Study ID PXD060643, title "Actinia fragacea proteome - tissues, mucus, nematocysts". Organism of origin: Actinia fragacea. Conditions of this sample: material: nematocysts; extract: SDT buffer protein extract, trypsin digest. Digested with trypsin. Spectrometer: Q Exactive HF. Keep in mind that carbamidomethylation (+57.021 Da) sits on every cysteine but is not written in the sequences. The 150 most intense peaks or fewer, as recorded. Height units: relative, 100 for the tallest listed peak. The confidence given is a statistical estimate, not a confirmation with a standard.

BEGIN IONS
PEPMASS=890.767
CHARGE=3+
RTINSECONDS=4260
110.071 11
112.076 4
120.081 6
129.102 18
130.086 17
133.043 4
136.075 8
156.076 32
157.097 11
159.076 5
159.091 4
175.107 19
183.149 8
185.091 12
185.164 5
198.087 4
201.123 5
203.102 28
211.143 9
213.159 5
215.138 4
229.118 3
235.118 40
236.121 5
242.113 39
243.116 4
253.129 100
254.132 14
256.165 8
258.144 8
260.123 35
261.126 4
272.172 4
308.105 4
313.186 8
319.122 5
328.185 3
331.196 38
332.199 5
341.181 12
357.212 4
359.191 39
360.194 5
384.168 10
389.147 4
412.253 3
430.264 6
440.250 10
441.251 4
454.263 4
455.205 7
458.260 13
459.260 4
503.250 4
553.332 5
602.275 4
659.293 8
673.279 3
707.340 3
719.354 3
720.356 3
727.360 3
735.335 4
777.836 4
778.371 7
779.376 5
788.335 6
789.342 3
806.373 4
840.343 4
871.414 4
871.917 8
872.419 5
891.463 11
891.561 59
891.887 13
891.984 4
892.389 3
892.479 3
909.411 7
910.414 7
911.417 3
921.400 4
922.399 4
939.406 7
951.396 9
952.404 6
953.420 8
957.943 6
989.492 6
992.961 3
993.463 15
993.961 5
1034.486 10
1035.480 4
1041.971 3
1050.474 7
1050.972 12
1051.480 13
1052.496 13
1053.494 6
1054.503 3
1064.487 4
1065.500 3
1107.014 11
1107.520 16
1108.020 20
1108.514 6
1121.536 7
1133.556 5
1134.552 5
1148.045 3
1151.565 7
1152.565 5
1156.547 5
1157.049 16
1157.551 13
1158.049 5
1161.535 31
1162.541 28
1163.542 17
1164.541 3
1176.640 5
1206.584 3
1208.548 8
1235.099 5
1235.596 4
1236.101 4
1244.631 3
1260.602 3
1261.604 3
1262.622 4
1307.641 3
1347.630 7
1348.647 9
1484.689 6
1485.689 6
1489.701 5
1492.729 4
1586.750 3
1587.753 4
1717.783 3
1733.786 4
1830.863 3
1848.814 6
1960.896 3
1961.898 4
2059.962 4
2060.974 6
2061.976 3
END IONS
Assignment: TTGVVLDAGDGVTHSVPIYEGFAMPH
Match confidence: very high, 99%
Chemical formula: C119H180N30O38S
Monoisotopic mass: 2669.2796 Da
Explained intensity: 65%
Backbone bonds with an ion: 20 of 25
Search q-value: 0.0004
Protein match: Alpha-centractin (LOC116301964, A0A6P8IJV0)
Protein positions: 153-178
Order taken from the database: A8-D10, G11-T13
Fragment annotation:
156.076 → y1
253.129 → y2
384.168 → y3
455.205 → y4
602.275 → y5
659.293 → y6
788.335 → y7
951.396 → y8
1064.487 → y9
1161.535 → y10
1260.602 → y11
1347.630 → y12
1484.689 → y13
871.414 → y16++
992.961 → y19++
1050.474 → y20++
1107.014 → y21++
1156.547 → y22++
203.102 → b2
260.123 → b3
359.191 → b4
458.260 → b5
235.118 → y2-H2O
185.091 → b2-H2O
242.113 → b3-H2O
341.181 → b4-H2O
440.250 → b5-H2O
553.332 → b6-H2O
175.107 → a2
331.196 → a4
430.264 → a5
129.102 → internal-GV-CO
157.097 → internal-GV
159.076 → internal-TG
183.149 → internal-PI-CO
185.164 → internal-VL-CO
201.123 → internal-VT
211.143 → internal-PI
213.159 → internal-VL
229.118 → internal-LD
256.165 → internal-GVV
258.144 → internal-TGV
328.185 → internal-VLD
357.212 → internal-TGVV
503.250 → internal-PIYE
707.340 → internal-PIYEGF
110.071 → H immonium
120.081 → F immonium
136.075 → Y immonium
236.121 → y2-H2O iso1
243.116 → b3-H2O iso1
254.132 → y2 iso1
261.126 → b3 iso1
332.199 → a4 iso1
360.194 → b4 iso1
441.251 → b5-H2O iso1
459.260 → b5 iso1
789.342 → y7 iso1
871.917 → y16++ iso1
872.419 → y16++ iso2
952.404 → y8 iso1
1050.972 → y20++ iso1
1051.480 → y20++ iso2
1065.500 → y9 iso1
1107.520 → y21++ iso1
1108.020 → y21++ iso2
1108.514 → y21++ iso3
1162.541 → y10 iso1
1163.542 → y10 iso2
1164.541 → y10 iso3
1261.604 → y11 iso1
1485.689 → y13 iso1